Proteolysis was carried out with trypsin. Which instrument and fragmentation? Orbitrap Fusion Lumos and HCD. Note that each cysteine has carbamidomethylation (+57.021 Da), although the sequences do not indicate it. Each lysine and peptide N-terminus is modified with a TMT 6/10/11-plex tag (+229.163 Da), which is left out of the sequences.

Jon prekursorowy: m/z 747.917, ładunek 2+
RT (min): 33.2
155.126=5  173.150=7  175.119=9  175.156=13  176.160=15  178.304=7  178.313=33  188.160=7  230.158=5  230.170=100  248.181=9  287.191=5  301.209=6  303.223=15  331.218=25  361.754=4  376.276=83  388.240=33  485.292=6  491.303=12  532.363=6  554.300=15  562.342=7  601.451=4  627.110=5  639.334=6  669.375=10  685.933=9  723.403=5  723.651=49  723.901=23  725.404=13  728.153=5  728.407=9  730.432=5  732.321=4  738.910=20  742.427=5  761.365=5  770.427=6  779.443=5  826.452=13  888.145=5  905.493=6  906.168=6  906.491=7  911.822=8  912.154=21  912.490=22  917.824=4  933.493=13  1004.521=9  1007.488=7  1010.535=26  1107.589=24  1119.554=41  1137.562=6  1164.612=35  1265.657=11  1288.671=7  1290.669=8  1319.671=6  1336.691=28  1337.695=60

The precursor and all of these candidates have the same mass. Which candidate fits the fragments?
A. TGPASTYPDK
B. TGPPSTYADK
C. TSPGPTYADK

TGPPSTYADK, option B. Matching the b and y ions to the spectrum gives 11 for A, 17 for B and 12 for C.

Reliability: 99%
Fragment annotation: 376.276 = y1, 491.303 = y2, 562.342 = y3, 725.404 = y4, 826.452 = y5, 1010.535 = y7, 1107.589 = y8, 554.300 = y8^2+, 1164.612 = y9, 331.218 = b1, 388.240 = b2, 485.292 = b3, 669.375 = b5, 770.427 = b6, 933.493 = b7, 1004.521 = b8, 1119.554 = b9, 303.223 = a1, 742.427 = a6, 905.493 = a7, 738.910 = parent-H2O^2+, 230.170 = intact tag, 906.491 = a7 13C